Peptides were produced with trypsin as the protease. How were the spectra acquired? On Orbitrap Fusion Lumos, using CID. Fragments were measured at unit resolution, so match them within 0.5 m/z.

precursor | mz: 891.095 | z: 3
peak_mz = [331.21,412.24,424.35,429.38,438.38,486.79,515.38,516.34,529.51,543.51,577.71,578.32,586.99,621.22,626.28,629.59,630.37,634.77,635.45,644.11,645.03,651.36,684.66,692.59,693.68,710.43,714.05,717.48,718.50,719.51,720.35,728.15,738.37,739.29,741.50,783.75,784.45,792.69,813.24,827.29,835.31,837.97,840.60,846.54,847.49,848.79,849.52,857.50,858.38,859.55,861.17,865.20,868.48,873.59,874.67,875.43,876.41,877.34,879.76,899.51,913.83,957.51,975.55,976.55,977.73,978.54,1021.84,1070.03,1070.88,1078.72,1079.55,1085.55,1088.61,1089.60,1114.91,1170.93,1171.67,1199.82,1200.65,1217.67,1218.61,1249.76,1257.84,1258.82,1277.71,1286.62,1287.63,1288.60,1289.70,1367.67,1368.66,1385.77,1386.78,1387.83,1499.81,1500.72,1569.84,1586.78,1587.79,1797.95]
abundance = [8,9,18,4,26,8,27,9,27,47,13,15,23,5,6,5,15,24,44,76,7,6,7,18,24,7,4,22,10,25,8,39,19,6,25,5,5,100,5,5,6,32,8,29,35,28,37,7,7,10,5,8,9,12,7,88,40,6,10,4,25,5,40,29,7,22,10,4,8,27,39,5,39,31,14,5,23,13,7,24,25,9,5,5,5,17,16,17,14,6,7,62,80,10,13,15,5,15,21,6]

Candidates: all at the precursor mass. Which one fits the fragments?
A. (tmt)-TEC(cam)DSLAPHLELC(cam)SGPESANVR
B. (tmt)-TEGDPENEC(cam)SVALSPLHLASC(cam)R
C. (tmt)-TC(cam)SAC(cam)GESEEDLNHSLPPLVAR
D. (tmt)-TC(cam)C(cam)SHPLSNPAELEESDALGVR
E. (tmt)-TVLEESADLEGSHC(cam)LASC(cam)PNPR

(tmt)-TC(cam)C(cam)SHPLSNPAELEESDALGVR, option D.

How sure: confident, 99%
Marked peaks:
792.69 → b12^2
875.43 → b5
644.11 → b9^2
1385.77 → y13
543.51 → b7^2
975.55 → y9
876.41 → b5 iso1
1088.61 → y10
728.15 → b11^2
1089.60 → y10 iso1
976.55 → y9 iso1
846.54 → y8
848.79 → b13^2
515.38 → y5
438.38 → b5^2
741.50 → y14-H2O^2
913.83 → b14^2
693.68 → y13^2
1217.67 → y11
586.99 → b8^2
717.48 → y7
738.37 → b4
692.59 → b10^2
1288.60 → y12
1286.62 → b9
1287.63 → b9 iso1
1586.78 → y15
1500.72 → y14 iso1
630.37 → y6
1289.70 → y12 iso1
1114.91 → b18^2
1499.81 → y14
1199.82 → b20^2
1021.84 → b16^2
718.50 → y7 iso1
516.34 → y5 iso1
486.79 → b6^2
710.43 → a4
857.50 → b5-H2O
651.36 → b3
739.29 → b4 iso1
1085.55 → b7
1569.84 → y15-NH3
957.51 → y9-H2O
1070.03 → b17-H2O^2